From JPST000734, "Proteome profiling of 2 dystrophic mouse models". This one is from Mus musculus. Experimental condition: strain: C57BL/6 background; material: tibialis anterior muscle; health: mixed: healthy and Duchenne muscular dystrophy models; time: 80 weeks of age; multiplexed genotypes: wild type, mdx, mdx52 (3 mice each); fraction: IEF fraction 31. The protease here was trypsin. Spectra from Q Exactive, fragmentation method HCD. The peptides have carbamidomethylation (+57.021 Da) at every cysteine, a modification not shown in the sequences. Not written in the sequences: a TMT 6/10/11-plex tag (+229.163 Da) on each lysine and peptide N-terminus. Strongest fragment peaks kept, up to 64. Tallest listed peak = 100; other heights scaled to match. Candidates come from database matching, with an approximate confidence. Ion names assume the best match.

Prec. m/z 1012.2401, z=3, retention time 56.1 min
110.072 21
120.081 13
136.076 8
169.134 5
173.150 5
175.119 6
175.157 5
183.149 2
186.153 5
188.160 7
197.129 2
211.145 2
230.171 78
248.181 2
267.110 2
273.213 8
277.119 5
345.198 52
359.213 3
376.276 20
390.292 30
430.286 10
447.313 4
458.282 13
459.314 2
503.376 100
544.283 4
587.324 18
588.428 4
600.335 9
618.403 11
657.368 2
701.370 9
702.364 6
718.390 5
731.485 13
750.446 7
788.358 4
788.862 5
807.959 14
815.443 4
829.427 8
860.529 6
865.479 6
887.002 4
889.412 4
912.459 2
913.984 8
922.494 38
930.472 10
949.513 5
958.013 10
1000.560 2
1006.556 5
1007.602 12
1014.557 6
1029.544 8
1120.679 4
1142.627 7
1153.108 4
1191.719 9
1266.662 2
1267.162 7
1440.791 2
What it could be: no confident match
Observed mass: 3033.698 Da